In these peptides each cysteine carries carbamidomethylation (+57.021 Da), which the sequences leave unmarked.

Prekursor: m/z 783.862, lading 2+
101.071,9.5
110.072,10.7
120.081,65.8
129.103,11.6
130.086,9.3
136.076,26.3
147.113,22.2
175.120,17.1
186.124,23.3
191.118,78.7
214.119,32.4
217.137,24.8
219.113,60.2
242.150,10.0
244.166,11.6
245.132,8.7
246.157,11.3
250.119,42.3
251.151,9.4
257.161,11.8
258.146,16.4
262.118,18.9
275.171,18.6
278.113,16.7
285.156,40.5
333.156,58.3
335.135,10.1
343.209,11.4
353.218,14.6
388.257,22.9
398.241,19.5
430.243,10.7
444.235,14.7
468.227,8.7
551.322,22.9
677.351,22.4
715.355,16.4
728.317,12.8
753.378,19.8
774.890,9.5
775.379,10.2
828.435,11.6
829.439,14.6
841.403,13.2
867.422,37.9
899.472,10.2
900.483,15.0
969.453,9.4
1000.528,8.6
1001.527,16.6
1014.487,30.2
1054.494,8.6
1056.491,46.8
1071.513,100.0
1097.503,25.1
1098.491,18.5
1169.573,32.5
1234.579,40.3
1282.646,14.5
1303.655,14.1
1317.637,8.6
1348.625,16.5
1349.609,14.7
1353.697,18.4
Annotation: 147.113 -> y1+, 275.171 -> y2+, 388.257 -> y3+, 551.322 -> y4+, 753.378 -> y6+, 867.422 -> y7+, 1014.487 -> y8+, 1071.513 -> y9+, 1234.579 -> y10+, 1348.625 -> y11+, 219.113 -> b2+, 333.156 -> b3+, 129.103 -> y1-H2O+, 130.086 -> y1-NH3+, 257.161 -> y2-H2O+, 258.146 -> y2-NH3+, 1054.494 -> y9-NH3+, 191.118 -> a2+, 242.150 -> internal LQ, 250.119 -> internal NY-CO, 262.118 -> internal FN, 278.113 -> internal NY, 335.135 -> internal NYG, 101.071 -> immonium Q, 120.081 -> immonium F, 136.076 -> immonium Y
First choice: AFNYGFNSDYLQK
Assignment confidence: near certain
Alternatives: -
Molecular formula: C73H99N17O22
Share of listed intensity explained: 55%
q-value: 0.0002
Observed mass: 1565.709 Da
Residues the ladder does not order: A1-F2, S8-D9

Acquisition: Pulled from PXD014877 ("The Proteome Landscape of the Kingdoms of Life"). The sample: organism: Gallus gallus; fraction: high-pH fraction 7. Enzymatic digestion was performed using trypsin. Fragment spectra were generated by HCD and measured on Q Exactive.